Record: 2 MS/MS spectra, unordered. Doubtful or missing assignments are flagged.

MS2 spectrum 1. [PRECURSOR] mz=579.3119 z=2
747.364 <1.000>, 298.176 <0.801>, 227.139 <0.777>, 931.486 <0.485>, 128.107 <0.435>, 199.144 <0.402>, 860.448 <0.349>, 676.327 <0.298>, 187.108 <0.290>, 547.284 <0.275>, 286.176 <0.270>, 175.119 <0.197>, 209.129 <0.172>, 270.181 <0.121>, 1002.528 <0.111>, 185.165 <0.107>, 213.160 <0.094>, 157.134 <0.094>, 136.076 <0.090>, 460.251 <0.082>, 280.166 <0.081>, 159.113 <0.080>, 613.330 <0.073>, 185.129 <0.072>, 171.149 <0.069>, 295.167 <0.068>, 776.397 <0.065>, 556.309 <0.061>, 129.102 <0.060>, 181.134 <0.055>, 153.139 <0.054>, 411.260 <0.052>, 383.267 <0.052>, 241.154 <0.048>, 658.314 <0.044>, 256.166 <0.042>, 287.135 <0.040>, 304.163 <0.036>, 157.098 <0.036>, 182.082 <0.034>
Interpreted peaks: 175.119 = y1 +R, 304.163 = y2 +E, 460.251 = y4 +GV, 547.284 = y5 +S, 676.327 = y6 +E, 747.364 = y7 +A, 860.448 = y8 +I, 931.486 = y9 +A, 1002.528 = y10 +A, 227.139 = b2 +[Acetyl]-LA, 298.176 = b3 +A, 411.260 = b4 +I, 287.135 = y2-NH3, 658.314 = y6-H2O, 209.129 = b2-H2O, 280.166 = b3-H2O, 128.107 = a1, 199.144 = a2, 270.181 = a3, 383.267 = a4, 129.102 = internal-GV-CO, 157.098 = internal-GV, 157.134 = internal-AI-CO, 185.129 = internal-AI, 256.166 = internal-AAI
Best hit: [Acetyl]-LAAIAESGVER
Estimated confidence: 0.80

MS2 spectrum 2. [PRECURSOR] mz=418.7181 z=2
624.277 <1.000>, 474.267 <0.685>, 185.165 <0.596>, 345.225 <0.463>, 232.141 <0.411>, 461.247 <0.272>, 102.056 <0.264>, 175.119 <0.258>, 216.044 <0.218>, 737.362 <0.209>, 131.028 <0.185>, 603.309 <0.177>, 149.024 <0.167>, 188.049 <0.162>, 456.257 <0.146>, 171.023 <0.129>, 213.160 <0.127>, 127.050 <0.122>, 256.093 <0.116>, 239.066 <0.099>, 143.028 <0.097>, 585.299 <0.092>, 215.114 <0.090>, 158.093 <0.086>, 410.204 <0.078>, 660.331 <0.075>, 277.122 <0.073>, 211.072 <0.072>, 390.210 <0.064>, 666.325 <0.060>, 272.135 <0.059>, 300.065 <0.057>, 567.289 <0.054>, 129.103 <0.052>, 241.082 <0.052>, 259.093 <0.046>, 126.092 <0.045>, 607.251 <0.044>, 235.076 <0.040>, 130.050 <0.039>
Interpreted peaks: 175.119 = y1 +R, 390.210 = y3 +TN, 461.247 = y4 +A, 624.277 = y5 +M[Dioxidation], 737.362 = y6 +I, 213.160 = b2 +VI, 158.093 = y1-NH3, 272.135 = y2-NH3, 607.251 = y5-NH3, 185.165 = a2, 410.204 = precursor-NH3++
Best hit: VIM[Dioxidation]ATNR
Estimated confidence: 0.45
Runners-up: VLM[Dioxidation]ATNR (0.45)
Leucine and isoleucine cannot be told apart here.

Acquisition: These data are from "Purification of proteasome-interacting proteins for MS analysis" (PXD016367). Biological source: Homo sapiens. The study screens for proteins that interact with the proteasome in human HCT116 cells. Cells with an endogenous PSMD6-EGFP-3xFLAG knock-in and untagged wild-type cells were formaldehyde cross-linked, and proteasome complexes were affinity-purified with anti-FLAG beads for LC-MS/MS, with wild type as the background control. Conditions of this sample: strain: HCT116; material: cells; genotype: PSMD6-EGFP-3xFLAG knock-in (homozygous); treatment: formaldehyde cross-linking 0.2%; extract: anti-FLAG pull-down, FLAG peptide elution. Enzymatic digestion was performed using trypsin. For these measurements the instrument was Q Exactive and fragmentation was done by HCD.